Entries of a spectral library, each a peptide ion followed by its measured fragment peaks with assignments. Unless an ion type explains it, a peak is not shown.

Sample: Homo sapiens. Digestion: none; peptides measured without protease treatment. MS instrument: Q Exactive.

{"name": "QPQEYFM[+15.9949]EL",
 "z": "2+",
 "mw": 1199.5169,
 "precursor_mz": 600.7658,
 "masses": [132.102, 136.076, 208.108, 209.092, 243.133, 258.108, 259.075, 277.085, 295.112, 337.150, 355.160, 408.179, 421.172, 424.155, 465.206, 466.193, 628.273, 629.258, 646.281, 765.353, 775.339, 793.349, 876.389, 922.377, 940.383, 1051.418],
 "heights": [371, 110, 140, 230, 999, 308, 113, 313, 152, 495, 100, 92, 188, 185, 129, 586, 390, 661, 494, 82, 943, 807, 108, 361, 196, 224],
 "annotation": ["y1+", "Imm-Y", "b2-H2O+", "b2-NH3+", "y2-H2O+", "internal-QE", "internal-M[+15.9949]E-H2O", "internal-M[+15.9949]E", "internal-FM[+15.9949]", "b3-NH3+", "internal-PQE", "y3+", "internal-QEY", "internal-FM[+15.9949]E", "b4-H2O+", "b4-NH3+", "b5-H2O+", "b5-NH3+", "b5+", "a6+", "b6-H2O+", "b6+", "b7-CH4SO+", "b7-H2O+", "b7+", "b8-H2O+"]}
Assignment confidence: 99%

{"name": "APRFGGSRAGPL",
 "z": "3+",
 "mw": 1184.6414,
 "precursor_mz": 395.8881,
 "masses": [229.155, 470.249, 527.783, 600.346, 657.365, 714.390, 829.442, 861.456, 872.484, 900.482, 929.507, 957.502, 1017.558, 1097.588, 1114.612],
 "heights": [24, 12, 14, 11, 16, 11, 36, 25, 12, 15, 130, 999, 72, 31, 655],
 "annotation": ["y2+", "b10-H2O++", "b11++", "y6+", "y7+", "y8+", "b8+", "y9+", "a9+", "b9+", "a10+", "b10+", "y10+", "y11-NH3+", "y11+"]}
Assignment confidence: 99%

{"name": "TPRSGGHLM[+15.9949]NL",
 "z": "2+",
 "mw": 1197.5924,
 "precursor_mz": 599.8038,
 "masses": [246.145, 375.169, 376.153, 393.180, 506.260, 534.256, 556.286, 590.799, 665.347, 693.343, 778.431, 806.426, 889.462, 935.445, 953.469, 1198.600],
 "heights": [51, 23, 59, 104, 30, 160, 79, 56, 125, 625, 207, 692, 211, 42, 632, 999],
 "annotation": ["y2+", "y3-H2O+", "y3-NH3+", "y3+", "y4+", "b10++", "b6+", "p-H2O++", "a7+", "b7+", "a8+", "b8+", "b9-CH4SO+", "b9-H2O+", "b9+", "p+"]}
Assignment confidence: 99%

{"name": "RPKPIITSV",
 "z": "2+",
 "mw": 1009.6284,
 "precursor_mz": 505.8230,
 "masses": [187.108, 205.118, 254.161, 306.166, 353.240, 382.258, 564.399, 592.395, 677.481, 705.477, 778.534, 788.513, 806.521, 865.558, 875.546, 893.554, 1010.628],
 "heights": [25, 156, 102, 62, 25, 49, 119, 125, 465, 356, 224, 182, 227, 83, 75, 180, 999],
 "annotation": ["y2-H2O+", "y2+", "b2+", "y3+", "b6++", "b3+", "a5+", "b5+", "a6+", "b6+", "a7+", "b7-H2O+", "b7+", "a8+", "b8-H2O+", "b8+", "p+"]}
Assignment confidence: 99%

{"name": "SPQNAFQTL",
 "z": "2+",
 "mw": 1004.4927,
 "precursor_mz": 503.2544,
 "masses": [120.078, 132.102, 157.097, 185.092, 215.139, 233.149, 340.161, 343.197, 411.199, 427.193, 470.237, 481.204, 498.230, 617.301, 627.289, 628.272, 645.299, 773.357, 856.390, 900.457],
 "heights": [522, 576, 179, 213, 149, 723, 170, 125, 182, 156, 144, 203, 999, 171, 238, 227, 516, 247, 172, 168],
 "annotation": ["Imm-F", "y1+", "a2+", "b2+", "y2-H2O+", "y2+", "internal-PQN", "y3-H2O+", "internal-PQNA", "b4+", "a5+", "b5-NH3+", "b5+", "a6+", "b6-H2O+", "b6-NH3+", "b6+", "b7+", "b8-H2O+", "y8-H2O+"]}
Assignment confidence: 99%